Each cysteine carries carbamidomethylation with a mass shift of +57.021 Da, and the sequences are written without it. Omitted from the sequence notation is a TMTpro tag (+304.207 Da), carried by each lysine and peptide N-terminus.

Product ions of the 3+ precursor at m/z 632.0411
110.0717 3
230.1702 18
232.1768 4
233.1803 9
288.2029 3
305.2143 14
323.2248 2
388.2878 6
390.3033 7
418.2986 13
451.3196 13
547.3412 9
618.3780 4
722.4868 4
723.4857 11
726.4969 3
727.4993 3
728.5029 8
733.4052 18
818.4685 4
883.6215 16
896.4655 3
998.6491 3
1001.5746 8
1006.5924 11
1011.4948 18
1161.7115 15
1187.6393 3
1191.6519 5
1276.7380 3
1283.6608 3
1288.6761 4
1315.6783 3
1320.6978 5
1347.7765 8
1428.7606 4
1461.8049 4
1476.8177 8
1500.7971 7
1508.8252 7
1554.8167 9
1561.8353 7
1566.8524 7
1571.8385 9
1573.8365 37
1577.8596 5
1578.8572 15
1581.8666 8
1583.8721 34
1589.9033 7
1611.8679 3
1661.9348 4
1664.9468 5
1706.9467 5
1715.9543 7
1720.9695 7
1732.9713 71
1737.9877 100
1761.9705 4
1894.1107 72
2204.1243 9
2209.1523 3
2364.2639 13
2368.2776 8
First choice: LEADYDKK (prob. 99%)
Modified residues: only the fixed ones
Calculated mass: 1893.1029 Da
Matched intensity: 30%
Bond coverage: 7 of 7
Protein: ATP-dependent helicase RENT1 (UPF1, A0A9F5IYI9)
Species: Python bivittatus
Precursor neutral mass: 1893.101 Da
Order not shown by the fragments: none
Explained peaks:
  305.2143 whole tag
  390.3033 a1
  418.2986 b1
  451.3196 y1
  547.3412 b2
  618.3780 b3
  733.4052 b4
  883.6215 y2
  896.4655 b5
  998.6491 y3
  1011.4948 b6
  1161.7115 y4
  1276.7380 y5
  1347.7765 y6
  1476.8177 y7
  1894.1107 parent

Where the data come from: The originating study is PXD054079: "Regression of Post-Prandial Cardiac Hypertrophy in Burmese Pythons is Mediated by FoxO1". Derived from Python bivittatus. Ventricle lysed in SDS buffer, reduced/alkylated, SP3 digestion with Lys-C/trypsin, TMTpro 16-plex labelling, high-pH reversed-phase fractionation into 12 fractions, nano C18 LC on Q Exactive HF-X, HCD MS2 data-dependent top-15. Experimental condition: material: heart ventricle tissue; mixed: pooled feeding timepoints (TMT multiplex). enzyme=trypsin. Spectra were acquired on Q Exactive HF-X. Fragment m/z values are singly charged equivalents where a charge could be assigned, and as recorded otherwise.